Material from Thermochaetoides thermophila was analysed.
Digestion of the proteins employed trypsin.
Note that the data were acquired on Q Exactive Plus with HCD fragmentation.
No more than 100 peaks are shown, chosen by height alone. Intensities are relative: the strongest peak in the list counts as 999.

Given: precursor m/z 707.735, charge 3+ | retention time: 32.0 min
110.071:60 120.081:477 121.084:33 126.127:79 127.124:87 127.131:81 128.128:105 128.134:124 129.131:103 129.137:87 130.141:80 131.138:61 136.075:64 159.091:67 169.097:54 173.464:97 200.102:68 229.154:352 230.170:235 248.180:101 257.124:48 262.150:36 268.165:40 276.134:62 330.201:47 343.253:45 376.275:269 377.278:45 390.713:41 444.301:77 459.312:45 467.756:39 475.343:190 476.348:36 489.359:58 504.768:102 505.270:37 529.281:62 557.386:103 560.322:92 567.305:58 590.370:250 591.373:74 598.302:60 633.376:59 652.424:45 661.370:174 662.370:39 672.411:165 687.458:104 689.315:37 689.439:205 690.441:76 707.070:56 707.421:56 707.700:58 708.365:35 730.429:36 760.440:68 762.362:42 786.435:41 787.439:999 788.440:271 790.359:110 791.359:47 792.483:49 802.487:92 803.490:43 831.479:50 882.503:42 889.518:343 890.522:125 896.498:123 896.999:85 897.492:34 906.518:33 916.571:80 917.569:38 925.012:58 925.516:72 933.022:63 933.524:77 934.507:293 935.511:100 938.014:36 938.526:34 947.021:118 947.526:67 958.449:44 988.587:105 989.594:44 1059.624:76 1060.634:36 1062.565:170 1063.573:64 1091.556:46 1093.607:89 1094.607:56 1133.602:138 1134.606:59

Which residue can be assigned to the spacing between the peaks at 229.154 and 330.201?
Taking the difference yields 101.047, in agreement with threonine (T), residue mass 101.048.

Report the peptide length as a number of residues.
It has 15 residues.

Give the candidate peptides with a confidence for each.
[TMT6plex]-LTIDDFQAVSDK[TMT6plex]TPL, 0.99

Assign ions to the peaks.
229.154 is y2+ | 330.201 is y3+ | 687.458 is y4+ | 802.487 is y5+ | 889.518 is y6+ | 988.587 is y7+ | 1059.624 is y8+ | 343.253 is b1+ | 444.301 is b2+ | 557.386 is b3+ | 672.411 is b4+ | 787.439 is b5+ | 934.507 is b6+ | 1062.565 is b7+ | 1133.602 is b8+ | 896.498 is b12++ | 947.021 is b13++ | 938.014 is b13-H2O++ | 906.518 is a6+ | 200.102 is int QA | 276.134 is int FQ | 459.312 is int K[TMT6plex]T | 560.322 is int SDK[TMT6plex] | 661.370 is int SDK[TMT6plex]T | 120.081 is imm(F) | 230.170 is cleaved tag | 126.127 is reporter | 127.124 is reporter | 127.131 is reporter | 128.128 is reporter | 128.134 is reporter | 129.131 is reporter | 129.137 is reporter | 130.141 is reporter | 131.138 is reporter | 121.084 is imm(F) isotope | 662.370 is int SDK[TMT6plex]T isotope | 788.440 is b5+ isotope | 803.490 is y5+ isotope | 890.522 is y6+ isotope | 896.999 is b12++ isotope | 935.511 is b6+ isotope | 947.526 is b13++ isotope | 989.594 is y7+ isotope | 1060.634 is y8+ isotope | 1063.573 is b7+ isotope | 1134.606 is b8+ isotope

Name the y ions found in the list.
y2, y3, y4, y5, y6, y7 and y8.

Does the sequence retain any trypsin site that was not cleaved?
1 (after K12).

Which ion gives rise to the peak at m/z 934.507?
The ion b6+ gives the peak at m/z 934.507; it corresponds to the first 6 residues (LTIDDF), charge 1+.